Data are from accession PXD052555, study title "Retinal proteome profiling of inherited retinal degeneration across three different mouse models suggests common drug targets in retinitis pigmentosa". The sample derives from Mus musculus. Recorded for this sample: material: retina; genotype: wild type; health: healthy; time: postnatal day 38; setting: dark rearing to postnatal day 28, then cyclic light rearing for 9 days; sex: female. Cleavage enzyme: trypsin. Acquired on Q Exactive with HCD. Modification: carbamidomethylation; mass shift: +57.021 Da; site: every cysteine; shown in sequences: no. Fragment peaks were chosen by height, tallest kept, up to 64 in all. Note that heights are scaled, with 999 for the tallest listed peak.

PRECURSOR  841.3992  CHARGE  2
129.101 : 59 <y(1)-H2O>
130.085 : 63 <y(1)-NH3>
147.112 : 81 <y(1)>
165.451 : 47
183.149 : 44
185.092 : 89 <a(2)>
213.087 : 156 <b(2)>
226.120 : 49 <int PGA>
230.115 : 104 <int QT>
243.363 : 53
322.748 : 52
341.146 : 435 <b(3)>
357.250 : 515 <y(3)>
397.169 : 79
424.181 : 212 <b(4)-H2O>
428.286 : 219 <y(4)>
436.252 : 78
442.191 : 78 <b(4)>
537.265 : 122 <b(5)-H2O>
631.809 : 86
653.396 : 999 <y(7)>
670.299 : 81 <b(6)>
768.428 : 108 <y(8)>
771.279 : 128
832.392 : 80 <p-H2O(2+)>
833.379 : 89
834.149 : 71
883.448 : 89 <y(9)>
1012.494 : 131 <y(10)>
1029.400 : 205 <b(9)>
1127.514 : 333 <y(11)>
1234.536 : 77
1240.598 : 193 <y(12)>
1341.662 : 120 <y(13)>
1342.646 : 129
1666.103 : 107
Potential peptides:
- PDQTLDEDDPGAAPLK, 99%
PTMs: none | Chemical formula: C71H112N18O29 | Precursor error: -0.2 ppm | Matched intensity: 81% | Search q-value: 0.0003 | Protein: Basigin (Bsg, P18572) | Position in protein: 355-370 | Observed mass: 1680.784 Da | Order taken from the database: P1-D2, P10-A12, P14-L15